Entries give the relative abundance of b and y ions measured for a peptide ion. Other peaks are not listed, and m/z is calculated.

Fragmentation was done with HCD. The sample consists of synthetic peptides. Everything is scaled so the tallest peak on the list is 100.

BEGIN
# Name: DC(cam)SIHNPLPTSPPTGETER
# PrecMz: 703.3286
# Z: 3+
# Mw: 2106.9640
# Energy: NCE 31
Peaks
(175.119 14) = y1
(276.065 7) = b2
(304.162 3) = y2
(363.097 2) = b3
(364.145 19) = b6(2+)
(395.190 16) = y7(2+)
(405.209 4) = y3
(412.671 11) = b7(2+)
(443.717 100) = y8(2+)
(469.213 5) = b8(2+)
(487.233 4) = y9(2+)
(517.740 2) = b9(2+)
(586.283 10) = y11(2+)
(591.273 7) = y5
(613.240 17) = b5
(692.321 13) = y6
(727.283 71) = b6
(789.374 70) = y7
(824.336 15) = b7
(886.427 77) = y8
(937.420 57) = b8
(973.458 25) = y9
(1074.506 13) = y10
(1171.559 69) = y11
END

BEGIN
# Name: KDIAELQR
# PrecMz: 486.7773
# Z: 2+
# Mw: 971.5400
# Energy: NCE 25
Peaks
(175.119 8) = y1
(244.129 18) = b2
(303.178 5) = y2
(357.213 14) = b3
(365.216 1) = y6(2+)
(416.262 14) = y3
(428.250 6) = b4
(545.304 20) = y4
(557.293 6) = b5
(616.341 52) = y5
(670.377 3) = b6
(729.425 53) = y6
(798.436 3) = b7
(844.452 100) = y7
END

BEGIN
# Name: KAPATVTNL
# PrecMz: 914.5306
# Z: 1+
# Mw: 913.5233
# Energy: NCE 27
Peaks
(297.192 4) = b3
(347.193 5) = y3
(368.229 8) = b4
(469.277 6) = b5
(568.345 34) = b6
(669.393 26) = b7
(715.398 100) = y7
(783.436 15) = b8
(786.436 17) = y8
END

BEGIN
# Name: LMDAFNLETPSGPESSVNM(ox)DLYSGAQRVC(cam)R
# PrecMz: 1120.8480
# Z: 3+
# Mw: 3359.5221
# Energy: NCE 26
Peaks
(175.119 1) = y1
(245.132 5) = b2
(335.150 1) = y2
(360.159 16) = b3
(423.722 2) = y7(2+)
(431.196 11) = b4
(467.238 3) = y8(2+)
(548.769 4) = y9(2+)
(578.264 6) = b5
(605.311 4) = y10(2+)
(662.825 2) = y11(2+)
(692.307 10) = b6
(736.343 1) = y12(2+)
(793.364 5) = y13(2+)
(805.391 12) = b7
(842.898 1) = y14(2+)
(886.414 4) = y15(2+)
(929.930 5) = y16(2+)
(934.434 6) = b8
(1035.482 7) = b9
(1042.978 5) = y18(2+)
(1071.489 9) = y19(2+)
(1132.534 8) = b10
(1163.531 100) = y21(2+)
(1209.616 6) = y10
(1214.055 53) = y22(2+)
(1278.576 48) = y23(2+)
(1335.118 19) = y24(2+)
(1392.140 23) = y25(2+)
(1465.674 9) = y26(2+)
(1501.193 2) = y27(2+)
(1502.683 1) = b14
(1558.706 5) = y28(2+)
END

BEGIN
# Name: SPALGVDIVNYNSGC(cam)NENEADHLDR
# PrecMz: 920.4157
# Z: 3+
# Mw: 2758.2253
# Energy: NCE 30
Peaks
(175.119 23) = y1
(185.092 38) = b2
(256.129 100) = b3
(290.146 16) = y2
(369.213 13) = b4
(403.230 16) = y3
(426.235 15) = b5
(525.303 8) = b6
(540.289 52) = y4
(640.330 21) = b7
(655.316 21) = y5
(726.353 19) = y6
(753.414 6) = b8
(758.808 8) = y13(2+)
(855.396 5) = y7
(897.361 6) = y15(2+)
(954.382 8) = y16(2+)
(969.438 24) = y8
(1003.917 5) = y17(2+)
(1117.972 13) = y19(2+)
(1167.506 6) = y20(2+)
(1196.017 22) = y21(2+)
(1212.524 7) = y10
(1429.576 15) = y12
(1516.608 6) = y13
END

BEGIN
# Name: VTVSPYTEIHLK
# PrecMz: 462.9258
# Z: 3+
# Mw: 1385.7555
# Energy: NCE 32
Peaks
(147.113 29) = y1
(199.132 1) = y3(2+)
(201.123 89) = b2
(255.674 2) = y4(2+)
(260.197 28) = y2
(300.192 2) = b3
(370.719 2) = y6(2+)
(387.224 9) = b4
(397.256 49) = y3
(452.250 8) = y7(2+)
(484.277 5) = b5
(500.777 100) = y8(2+)
(510.340 25) = y4
(544.293 39) = y9(2+)
(639.382 23) = y5
(647.340 2) = b6
(740.430 80) = y6
(903.493 47) = y7
(1000.546 38) = y8
(1087.578 23) = y9
END

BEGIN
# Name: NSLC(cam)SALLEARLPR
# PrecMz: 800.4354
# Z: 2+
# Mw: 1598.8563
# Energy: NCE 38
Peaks
(175.119 46) = y1
(202.082 100) = b2
(272.172 51) = y2
(315.166 67) = b3
(385.256 34) = y3
(427.764 7) = y7(2+)
(475.197 9) = b4
(484.306 9) = y8(2+)
(519.825 13) = y9(2+)
(541.357 6) = y4
(562.229 4) = b5
(563.341 15) = y10(2+)
(612.394 48) = y5
(633.266 8) = b6
(643.356 22) = y11(2+)
(699.898 29) = y12(2+)
(741.437 19) = y6
(743.414 21) = y13(2+)
(854.521 19) = y7
(967.605 16) = y8
(988.477 2) = b9
(1038.642 13) = y9
(1125.674 21) = y10
(1215.615 14) = b11
(1285.704 22) = y11
(1328.699 5) = b12
(1398.789 3) = y12
(1425.752 4) = b13
END

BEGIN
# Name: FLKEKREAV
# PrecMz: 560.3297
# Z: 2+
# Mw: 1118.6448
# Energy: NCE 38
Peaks
(261.160 5) = b2
(430.253 37) = y7(2+)
(474.267 9) = y4
(486.795 19) = y8(2+)
(602.362 49) = y5
(731.405 76) = y6
(859.500 100) = y7
(972.584 10) = y8
END

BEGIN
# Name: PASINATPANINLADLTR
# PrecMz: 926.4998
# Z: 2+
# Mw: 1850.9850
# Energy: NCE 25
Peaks
(169.097 4) = b2
(175.119 3) = y1
(256.129 12) = b3
(276.167 2) = y2
(369.213 11) = b4
(389.251 7) = y3
(483.256 9) = b5
(504.278 4) = y4
(554.293 16) = b6
(575.315 5) = y5
(599.333 3) = y11(2+)
(649.857 2) = y12(2+)
(655.341 26) = b7
(685.375 1) = y13(2+)
(688.399 2) = y6
(742.397 1) = y14(2+)
(752.394 1) = b8
(798.939 2) = y15(2+)
(802.442 9) = y7
(823.431 2) = b9
(842.455 2) = y16(2+)
(877.973 1) = y17(2+)
(915.526 4) = y8
(937.474 1) = b10
(1029.569 4) = y9
(1050.558 2) = b11
(1100.606 3) = y10
(1164.601 1) = b12
(1197.659 100) = y11
(1277.685 1) = b13
(1298.706 26) = y12
(1348.722 1) = b14
(1369.743 13) = y13
(1463.749 1) = b15
(1483.786 19) = y14
(1596.870 2) = y15
(1683.902 1) = y16
END

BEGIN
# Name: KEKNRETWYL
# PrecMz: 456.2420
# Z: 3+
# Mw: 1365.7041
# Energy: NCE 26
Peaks
(132.102 38) = y1
(258.145 1) = b2
(295.165 8) = y2
(443.741 4) = b7(2+)
(536.780 60) = b8(2+)
(555.291 1) = y8(2+)
(618.312 100) = b9(2+)
(619.812 1) = y9(2+)
(886.474 1) = b7
(1072.553 2) = b8
END

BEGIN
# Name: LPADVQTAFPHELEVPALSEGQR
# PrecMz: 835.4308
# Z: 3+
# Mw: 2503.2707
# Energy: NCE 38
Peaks
(175.119 31) = y1
(211.144 33) = b2
(245.124 5) = y4(2+)
(282.181 14) = b3
(360.199 24) = y3
(397.208 20) = b4
(429.227 4) = y8(2+)
(489.242 4) = y4
(496.277 8) = b5
(576.274 12) = y5
(653.825 7) = b12(2+)
(689.358 12) = y6
(725.383 4) = b7
(760.395 11) = y7
(781.402 8) = y14(2+)
(796.420 8) = b8
(857.448 100) = y8
(890.455 4) = y16(2+)
(943.488 8) = b9
(956.516 25) = y9
(1085.559 20) = y10
(1198.643 21) = y11
(1327.685 12) = y12
(1464.744 9) = y13
(1561.797 16) = y14
END

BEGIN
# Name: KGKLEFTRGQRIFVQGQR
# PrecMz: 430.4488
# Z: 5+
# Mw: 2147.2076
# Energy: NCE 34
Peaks
(175.119 59) = y1
(186.120 21) = b5(3+)
(186.124 21) = b2
(303.178 13) = y2
(360.199 88) = y3
(424.243 4) = y7(2+)
(434.586 6) = b11(3+)
(482.608 21) = y12(3+)
(488.258 33) = y4
(502.293 6) = y8(2+)
(521.304 9) = b13(3+)
(531.630 60) = y13(3+)
(554.326 17) = b14(3+)
(574.645 62) = y14(3+)
(587.326 15) = y5
(594.833 8) = y10(2+)
(612.339 100) = y15(3+)
(616.020 5) = b16(3+)
(703.414 19) = b6
(734.394 6) = y6
END

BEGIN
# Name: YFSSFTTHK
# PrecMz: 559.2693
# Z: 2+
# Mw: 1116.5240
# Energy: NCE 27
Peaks
(147.113 3) = y1
(284.172 3) = y2
(311.139 25) = b2
(360.687 1) = y6(2+)
(385.219 3) = y3
(398.171 4) = b3
(404.203 6) = y7(2+)
(477.738 11) = y8(2+)
(486.267 5) = y4
(633.336 7) = y5
(720.367 14) = y6
(807.400 100) = y7
(954.468 17) = y8
(971.426 1) = b8
END